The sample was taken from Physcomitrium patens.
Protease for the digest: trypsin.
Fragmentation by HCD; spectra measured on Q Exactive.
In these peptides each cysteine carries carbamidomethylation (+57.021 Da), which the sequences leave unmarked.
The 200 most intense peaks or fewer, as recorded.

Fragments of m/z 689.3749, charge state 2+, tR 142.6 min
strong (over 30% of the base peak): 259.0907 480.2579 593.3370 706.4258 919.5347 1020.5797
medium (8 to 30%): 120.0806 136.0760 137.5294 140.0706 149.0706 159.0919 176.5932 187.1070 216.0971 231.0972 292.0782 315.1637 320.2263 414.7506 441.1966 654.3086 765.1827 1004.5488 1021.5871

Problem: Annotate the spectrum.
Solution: immonium F (120.0806); internal TN (216.0971); a2 (231.0972); b2 (259.0907); internal VTN (315.1637); b4-H2O (441.1966); y4 (480.2579); y5 (593.3370); b6-H2O (654.3086); y6 (706.4258); y8 (919.5347); y9 (1020.5797); y9 isotope (1021.5871)

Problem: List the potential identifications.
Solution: EEVTNVIIFTGR
Confidence: 0.99
Alternatives: none close

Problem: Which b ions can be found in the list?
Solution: b2.

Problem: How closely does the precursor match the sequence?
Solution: Calc. m/z 689.3723, error +3.8 ppm.

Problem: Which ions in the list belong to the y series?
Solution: y4, y5, y6, y8 and y9.